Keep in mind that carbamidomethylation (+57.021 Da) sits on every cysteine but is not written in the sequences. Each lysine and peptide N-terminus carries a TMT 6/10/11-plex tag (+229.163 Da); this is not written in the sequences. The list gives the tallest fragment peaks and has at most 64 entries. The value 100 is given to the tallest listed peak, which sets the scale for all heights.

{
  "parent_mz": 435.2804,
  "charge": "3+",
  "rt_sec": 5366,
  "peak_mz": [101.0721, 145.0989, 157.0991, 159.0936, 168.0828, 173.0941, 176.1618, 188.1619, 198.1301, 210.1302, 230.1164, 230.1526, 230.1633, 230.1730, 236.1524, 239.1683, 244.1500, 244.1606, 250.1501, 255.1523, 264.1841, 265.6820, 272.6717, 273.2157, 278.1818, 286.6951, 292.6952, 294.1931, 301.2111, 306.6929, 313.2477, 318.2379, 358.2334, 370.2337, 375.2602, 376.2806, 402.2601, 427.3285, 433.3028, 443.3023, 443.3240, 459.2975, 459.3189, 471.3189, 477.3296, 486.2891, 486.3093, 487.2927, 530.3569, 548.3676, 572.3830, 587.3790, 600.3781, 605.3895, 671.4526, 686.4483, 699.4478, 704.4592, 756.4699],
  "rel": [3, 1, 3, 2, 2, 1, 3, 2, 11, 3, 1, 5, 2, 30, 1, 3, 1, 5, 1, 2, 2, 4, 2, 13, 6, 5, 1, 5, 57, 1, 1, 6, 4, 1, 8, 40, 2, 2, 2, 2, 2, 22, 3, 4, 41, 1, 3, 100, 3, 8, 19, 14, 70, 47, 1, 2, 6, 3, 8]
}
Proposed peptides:
  AWLVGATK | 0.99
Elemental formula: C56[13C]8H104N12[15N]2O14 | Monoisotopic mass: 1302.8066 Da | Mass error: +9.8 ppm | Backbone bonds with an ion: 7 of 7 | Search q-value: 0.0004 | Protein match: Pyridoxamine 5'-phosphate oxidase-related FMN-binding (Dhaf_0013, B8FXX7) | Observed mass: 1302.819 Da | Residues whose order the peaks leave open: none
What each peak is:
145.10,AT-CO internal
157.10,VG internal
159.09,immonium W
173.09,AT internal
230.12,GAT internal
230.16,y2-H2O++
230.17,whole tag
239.17,y2++
265.68,y3-H2O++
273.22,a1+
294.19,y4-H2O++
301.21,b1+
376.28,y1+
459.30,a2+
459.32,y2-H2O+
477.33,y2+
487.29,b2+
530.36,y3-H2O+
548.37,y3+
572.38,a3+
587.38,y4-H2O+
600.38,b3+
605.39,y4+
671.45,a4+
686.45,y5-H2O+
699.45,b4+
704.46,y5+
756.47,b5+

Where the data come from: Biological source: Desulfitobacterium hafniense DCB-2. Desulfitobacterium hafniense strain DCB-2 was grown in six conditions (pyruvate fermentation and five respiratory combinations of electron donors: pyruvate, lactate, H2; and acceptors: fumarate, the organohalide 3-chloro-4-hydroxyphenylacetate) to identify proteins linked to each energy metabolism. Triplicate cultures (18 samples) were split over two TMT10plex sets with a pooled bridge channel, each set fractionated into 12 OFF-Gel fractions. Conditions of this sample: strain: DCB-2; material: cells; extract: OFF-Gel peptide fraction; fraction: 12. The protein sample was treated with trypsin for digestion. Instrument: Orbitrap Fusion Lumos (fragmentation by HCD).